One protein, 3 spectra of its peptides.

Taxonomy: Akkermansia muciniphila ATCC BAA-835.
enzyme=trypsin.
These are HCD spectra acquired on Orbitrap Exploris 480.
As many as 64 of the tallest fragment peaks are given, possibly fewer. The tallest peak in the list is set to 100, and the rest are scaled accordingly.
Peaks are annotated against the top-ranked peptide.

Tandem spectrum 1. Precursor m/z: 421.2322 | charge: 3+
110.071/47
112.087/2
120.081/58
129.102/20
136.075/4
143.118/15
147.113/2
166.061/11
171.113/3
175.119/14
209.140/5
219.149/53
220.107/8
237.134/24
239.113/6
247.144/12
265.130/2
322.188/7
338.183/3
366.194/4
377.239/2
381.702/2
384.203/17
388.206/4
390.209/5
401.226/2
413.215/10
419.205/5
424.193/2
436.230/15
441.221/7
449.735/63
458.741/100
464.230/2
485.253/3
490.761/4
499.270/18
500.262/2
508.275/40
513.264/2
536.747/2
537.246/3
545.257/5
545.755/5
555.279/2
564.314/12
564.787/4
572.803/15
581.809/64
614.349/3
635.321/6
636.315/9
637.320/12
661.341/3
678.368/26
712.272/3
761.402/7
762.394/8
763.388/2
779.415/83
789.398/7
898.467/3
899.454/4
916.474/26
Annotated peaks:
175.119: y1
322.188: y2
436.230: y3
678.368: y5
779.415: y6
390.209: y6++
916.474: y7
458.741: y7++
508.275: y8++
581.809: y9++
388.206: y9+++
247.144: b2
419.205: y3-NH3
661.341: y5-NH3
761.402: y6-H2O
762.394: y6-NH3
381.702: y6-NH3++
898.467: y7-H2O
899.454: y7-NH3
449.735: y7-H2O++
499.270: y8-H2O++
572.803: y9-H2O++
219.149: a2
209.140: int VH-CO
237.134: int VH
239.113: int HT
338.183: int VHT
384.203: int FVH
485.253: int FVHT
110.071: H immonium
112.087: R-NH3 immonium
120.081: F immonium
Matches:
1. VFVHTNKNFR (prob. 99%)

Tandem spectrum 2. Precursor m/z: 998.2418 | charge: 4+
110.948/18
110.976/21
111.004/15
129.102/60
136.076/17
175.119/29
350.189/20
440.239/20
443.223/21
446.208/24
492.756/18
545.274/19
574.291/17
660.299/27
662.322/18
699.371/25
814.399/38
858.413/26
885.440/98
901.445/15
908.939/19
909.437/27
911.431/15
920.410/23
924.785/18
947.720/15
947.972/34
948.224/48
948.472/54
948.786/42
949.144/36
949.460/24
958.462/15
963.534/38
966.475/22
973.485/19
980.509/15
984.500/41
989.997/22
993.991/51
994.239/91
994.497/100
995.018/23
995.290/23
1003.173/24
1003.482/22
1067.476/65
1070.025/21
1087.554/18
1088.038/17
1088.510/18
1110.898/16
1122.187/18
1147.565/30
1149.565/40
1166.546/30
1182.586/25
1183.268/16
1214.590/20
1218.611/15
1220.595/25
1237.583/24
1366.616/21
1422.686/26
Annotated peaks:
175.119: y1
440.239: y3
699.371: y5
350.189: y5++
814.399: y6
885.440: y7
443.223: y7++
984.500: y8
492.756: y8++
1147.565: y9
574.291: y9++
1218.611: y10
858.413: y15++
908.939: y16++
1070.025: y19++
1110.898: y29+++
1220.595: y32+++
947.720: y33++++
446.208: b4
545.274: b5
660.299: b6
958.462: b9
662.322: b12++
1087.554: b19++
924.785: b25+++
948.472: b26+++
993.991: precursor-NH3++++
136.076: Y immonium
909.437: y16++ iso1
947.972: y33++++ iso1
948.224: y33++++ iso2
994.239: precursor-NH3++++ iso1
994.497: precursor-NH3++++ iso2
Matches:
1. MAKDVDNALHEVIQTWGHKTPEEAAAYVADMKQHR (prob. 99%)

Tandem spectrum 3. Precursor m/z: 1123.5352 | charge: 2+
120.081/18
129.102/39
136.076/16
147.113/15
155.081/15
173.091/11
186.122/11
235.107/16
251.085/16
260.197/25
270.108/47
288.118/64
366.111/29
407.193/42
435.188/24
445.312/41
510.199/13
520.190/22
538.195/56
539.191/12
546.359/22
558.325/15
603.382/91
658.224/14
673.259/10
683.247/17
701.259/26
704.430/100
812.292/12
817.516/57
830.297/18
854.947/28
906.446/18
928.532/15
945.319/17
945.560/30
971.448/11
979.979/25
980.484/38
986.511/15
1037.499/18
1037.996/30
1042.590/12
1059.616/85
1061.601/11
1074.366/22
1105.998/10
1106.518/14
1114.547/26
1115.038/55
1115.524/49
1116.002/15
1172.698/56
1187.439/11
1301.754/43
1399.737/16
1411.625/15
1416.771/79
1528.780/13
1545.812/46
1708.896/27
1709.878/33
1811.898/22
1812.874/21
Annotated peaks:
147.113: y1
260.197: y2
445.312: y4
546.359: y5
603.382: y6
704.430: y7
817.516: y8
945.560: y9
1059.616: y10
1172.698: y11
1301.754: y12
1416.771: y13
1545.812: y14
1708.896: y15
854.947: y15++
1811.898: y16
906.446: y16++
979.979: y17++
1037.499: y18++
173.091: b2
288.118: b3
435.188: b4
538.195: b5
701.259: b6
830.297: b7
945.319: b8
1074.366: b9
1187.439: b10
129.102: y1-H2O
928.532: y9-NH3
1042.590: y10-NH3
1399.737: y13-NH3
1528.780: y14-NH3
155.081: b2-H2O
270.108: b3-H2O
520.190: b5-H2O
683.247: b6-H2O
812.292: b7-H2O
407.193: a4
510.199: a5
1114.547: precursor-H2O++
1115.038: precursor-NH3++
186.122: int GK
251.085: int FC
366.111: int DFC
120.081: F immonium
136.076: Y immonium
980.484: y17++ iso1
1037.996: y18++ iso1
Matches:
1. ATDFCYEDELNQLTGTGKLK (prob. 99%)

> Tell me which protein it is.
assimilatory sulfite reductase (NADPH) (Amuc_0631, B2UPJ1).

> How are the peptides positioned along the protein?
VFVHTNKNFR (215-224), ATDFCYEDELNQLTGTGKLK (271-290), MAKDVDNALHEVIQTWGHKTPEEAAAYVADMKQHR (335-369).

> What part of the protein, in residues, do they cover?
A total of 65 of 376 residues (17%).